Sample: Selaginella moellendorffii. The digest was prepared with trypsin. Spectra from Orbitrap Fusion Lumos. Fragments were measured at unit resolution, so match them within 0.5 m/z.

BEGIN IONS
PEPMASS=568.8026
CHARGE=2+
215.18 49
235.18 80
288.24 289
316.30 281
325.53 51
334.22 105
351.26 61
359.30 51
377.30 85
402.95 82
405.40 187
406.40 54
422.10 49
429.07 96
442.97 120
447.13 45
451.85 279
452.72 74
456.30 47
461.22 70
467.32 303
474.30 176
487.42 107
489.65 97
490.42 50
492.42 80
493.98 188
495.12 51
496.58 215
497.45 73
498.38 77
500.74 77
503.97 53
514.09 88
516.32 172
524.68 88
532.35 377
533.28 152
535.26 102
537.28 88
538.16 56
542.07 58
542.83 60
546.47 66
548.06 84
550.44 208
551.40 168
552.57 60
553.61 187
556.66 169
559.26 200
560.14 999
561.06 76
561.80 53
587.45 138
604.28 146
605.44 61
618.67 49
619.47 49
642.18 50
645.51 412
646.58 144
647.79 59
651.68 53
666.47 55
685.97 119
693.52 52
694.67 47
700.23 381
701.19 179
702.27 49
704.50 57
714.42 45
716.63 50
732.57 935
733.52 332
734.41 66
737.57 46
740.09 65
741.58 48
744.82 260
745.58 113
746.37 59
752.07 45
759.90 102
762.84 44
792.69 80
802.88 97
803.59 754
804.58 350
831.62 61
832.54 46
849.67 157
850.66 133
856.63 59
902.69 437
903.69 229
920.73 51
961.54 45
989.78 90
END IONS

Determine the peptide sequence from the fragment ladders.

With m/z 568.8026 and charge 2+, the precursor has a neutral mass of 1135.591 Da.

y ions read from the C-terminal end; the starting point is water plus a proton (19.018):
y2 288.24: +269.22 = perhaps L/I + R (order unknown)
y4 532.35: +244.11 = perhaps D + E, or F + P, or L/I + M, or M(+15.99) + P (order unknown)
y5 645.51: +113.16 = L/I
y6 732.57: +87.06 = S
y7 803.59: +71.02 = A
y8 902.69: +99.10 = V
y9 989.78: +87.09 = S
MH+ - last y ion: 146.82 = F

Reading from the N-terminal end, the b series starts at a proton (1.007):
b(n) 235.18: +234.17 = a stretch that the mass alone does not identify
b(n) 334.22: +99.04 = V
b(n) 405.40: +71.18 = A
b(n) 492.42: +87.02 = S
b(n) 849.67: +357.25 = a stretch that the mass alone does not identify
Between the last b ion and the whole peptide (MH+ - H2O): 268.92 = perhaps L/I + R (order unknown)

Result: FSVASL<244.11><269.22>, incomplete where a mass is shown. Read L as L or I.

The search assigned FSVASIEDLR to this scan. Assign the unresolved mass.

ED accounts for the 244.11 gap (calc. 244.070).
LR accounts for the 269.22 gap (calc. 269.185).
Whole peptide: calculated 1135.587 Da, measured 1135.591.

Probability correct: 99%
Fragment assignments: 235.18 (b2) | 288.24 (y2) | 316.30 (b3-H2O) | 334.22 (b3) | 377.30 (a4) | 405.40 (b4) | 406.40 (b4 iso1) | 451.85 (y8 2+) | 474.30 (b5-H2O) | 492.42 (b5) | 532.35 (y4) | 533.28 (y4 iso1) | 560.14 (precursor-H2O 2+) | 587.45 (b6-H2O) | 645.51 (y5) | 646.58 (y5 iso1) | 732.57 (y6) | 733.52 (y6 iso1) | 803.59 (y7) | 804.58 (y7 iso1) | 831.62 (b8-H2O) | 849.67 (b8) | 902.69 (y8) | 903.69 (y8 iso1) | 989.78 (y9)